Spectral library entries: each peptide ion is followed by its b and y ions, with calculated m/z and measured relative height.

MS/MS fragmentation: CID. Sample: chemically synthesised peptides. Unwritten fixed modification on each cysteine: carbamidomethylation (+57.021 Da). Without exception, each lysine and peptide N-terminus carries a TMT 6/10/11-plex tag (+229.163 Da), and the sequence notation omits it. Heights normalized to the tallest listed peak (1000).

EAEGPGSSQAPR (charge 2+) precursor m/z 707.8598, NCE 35
mz=272.172 rel=70 assignment=y2
mz=343.209 rel=60 assignment=y3
mz=359.213 rel=340 assignment=b1
mz=430.250 rel=250 assignment=b2
mz=471.267 rel=30 assignment=y4
mz=528.757 rel=10 assignment=y11^2
mz=558.299 rel=100 assignment=y5
mz=559.292 rel=830 assignment=b3
mz=616.314 rel=300 assignment=b4
mz=645.331 rel=60 assignment=y6
mz=713.367 rel=10 assignment=b5
mz=770.388 rel=110 assignment=b6
mz=799.406 rel=260 assignment=y8
mz=856.427 rel=1000 assignment=y9
mz=857.420 rel=520 assignment=b7
mz=944.452 rel=70 assignment=b8
mz=985.470 rel=210 assignment=y10
mz=1056.507 rel=440 assignment=y11
mz=1072.511 rel=160 assignment=b9
mz=1143.548 rel=290 assignment=b10
mz=1240.601 rel=60 assignment=b11

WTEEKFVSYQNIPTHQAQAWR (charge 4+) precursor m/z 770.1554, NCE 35
mz=361.198 rel=20 assignment=y2
mz=416.250 rel=20 assignment=b1
mz=432.235 rel=30 assignment=y3
mz=448.728 rel=90 assignment=y7^2
mz=499.252 rel=30 assignment=y8^2
mz=517.297 rel=30 assignment=b2
mz=538.271 rel=20 assignment=y13^3
mz=547.778 rel=200 assignment=y9^2
mz=560.294 rel=60 assignment=y4
mz=566.824 rel=130 assignment=b5^2
mz=600.304 rel=10 assignment=y15^3
mz=604.320 rel=50 assignment=y10^2
mz=631.331 rel=140 assignment=y5
mz=640.358 rel=210 assignment=b6^2
mz=646.340 rel=60 assignment=b3
mz=649.327 rel=20 assignment=y16^3
mz=661.342 rel=20 assignment=y11^2
mz=689.892 rel=450 assignment=b7^2
mz=725.371 rel=70 assignment=y12^2
mz=733.408 rel=300 assignment=b8^2
mz=759.390 rel=120 assignment=y6
mz=773.744 rel=10 assignment=b15^3
mz=775.382 rel=30 assignment=b4
mz=806.903 rel=100 assignment=y13^2
mz=811.427 rel=80 assignment=y18^3
mz=814.940 rel=120 assignment=b9^2
mz=816.430 rel=80 assignment=b16^3
mz=840.109 rel=30 assignment=b17^3
mz=850.419 rel=50 assignment=y14^2
mz=854.441 rel=20 assignment=y19^3
mz=878.969 rel=140 assignment=b10^2
mz=882.795 rel=60 assignment=b18^3
mz=888.124 rel=30 assignment=y20^3
mz=896.449 rel=90 assignment=y7
mz=899.953 rel=20 assignment=y15^2
mz=935.991 rel=1000 assignment=b11^2
mz=968.501 rel=20 assignment=b20^3
mz=973.487 rel=10 assignment=y16^2
mz=992.533 rel=420 assignment=b12^2
mz=997.496 rel=60 assignment=y8
mz=1091.583 rel=50 assignment=b14^2
mz=1094.549 rel=490 assignment=y9
mz=1321.676 rel=20 assignment=y11
mz=1323.689 rel=10 assignment=b18^2

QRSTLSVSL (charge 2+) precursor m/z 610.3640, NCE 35
mz=219.134 rel=80 assignment=y2
mz=318.202 rel=10 assignment=y3
mz=351.708 rel=40 assignment=b4^2
mz=358.229 rel=30 assignment=b1
mz=408.250 rel=70 assignment=b5^2
mz=451.766 rel=540 assignment=b6^2
mz=501.301 rel=690 assignment=b7^2
mz=514.330 rel=50 assignment=b2
mz=518.318 rel=10 assignment=y5
mz=544.817 rel=1000 assignment=b8^2
mz=619.366 rel=10 assignment=y6
mz=702.410 rel=20 assignment=b4
mz=815.494 rel=80 assignment=b5
mz=862.499 rel=40 assignment=y8
mz=902.526 rel=170 assignment=b6
mz=1001.594 rel=180 assignment=b7
mz=1088.626 rel=20 assignment=b8

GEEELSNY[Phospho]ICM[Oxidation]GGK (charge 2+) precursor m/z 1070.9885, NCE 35
mz=376.276 rel=470 assignment=y1
mz=416.234 rel=280 assignment=b2
mz=433.297 rel=160 assignment=y2
mz=490.319 rel=270 assignment=y3
mz=545.277 rel=370 assignment=b3
mz=577.253 rel=20 assignment=y7^2
mz=637.354 rel=100 assignment=y4
mz=674.319 rel=830 assignment=b4
mz=677.790 rel=20 assignment=y9^2
mz=734.332 rel=280 assignment=y10^2
mz=787.404 rel=1000 assignment=b5
mz=797.385 rel=360 assignment=y5
mz=798.854 rel=350 assignment=y11^2
mz=863.375 rel=40 assignment=y12^2
mz=874.436 rel=270 assignment=b6
mz=910.469 rel=240 assignment=y6
mz=927.896 rel=60 assignment=y13^2
mz=988.478 rel=380 assignment=b7
mz=1153.498 rel=140 assignment=y7
mz=1231.508 rel=300 assignment=b8
mz=1267.541 rel=170 assignment=y8
mz=1344.592 rel=530 assignment=b9
mz=1354.573 rel=550 assignment=y9
mz=1467.657 rel=290 assignment=y10
mz=1504.623 rel=180 assignment=b10
mz=1596.700 rel=130 assignment=y11
mz=1651.658 rel=80 assignment=b11
mz=1708.680 rel=100 assignment=b12
mz=1725.743 rel=40 assignment=y12
mz=1765.701 rel=130 assignment=b13

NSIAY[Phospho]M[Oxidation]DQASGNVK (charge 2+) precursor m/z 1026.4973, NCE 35
mz=344.213 rel=140 assignment=b1
mz=376.276 rel=380 assignment=y1
mz=431.245 rel=200 assignment=b2
mz=475.344 rel=130 assignment=y2
mz=544.329 rel=320 assignment=b3
mz=589.387 rel=60 assignment=y3
mz=597.803 rel=20 assignment=y9^2
mz=615.366 rel=230 assignment=b4
mz=646.409 rel=230 assignment=y4
mz=733.441 rel=330 assignment=y5
mz=754.836 rel=20 assignment=y11^2
mz=804.478 rel=310 assignment=y6
mz=811.378 rel=20 assignment=y12^2
mz=854.894 rel=20 assignment=y13^2
mz=858.396 rel=190 assignment=b5
mz=932.536 rel=1000 assignment=y7
mz=1005.431 rel=90 assignment=b6
mz=1047.563 rel=130 assignment=y8
mz=1120.458 rel=750 assignment=b7
mz=1194.599 rel=120 assignment=y9
mz=1248.517 rel=140 assignment=b8
mz=1319.554 rel=130 assignment=b9
mz=1406.586 rel=20 assignment=b10
mz=1437.628 rel=90 assignment=y10
mz=1463.608 rel=30 assignment=b11
mz=1508.665 rel=260 assignment=y11
mz=1577.651 rel=70 assignment=b12
mz=1621.749 rel=50 assignment=y12
mz=1676.719 rel=220 assignment=b13
mz=1708.781 rel=60 assignment=y13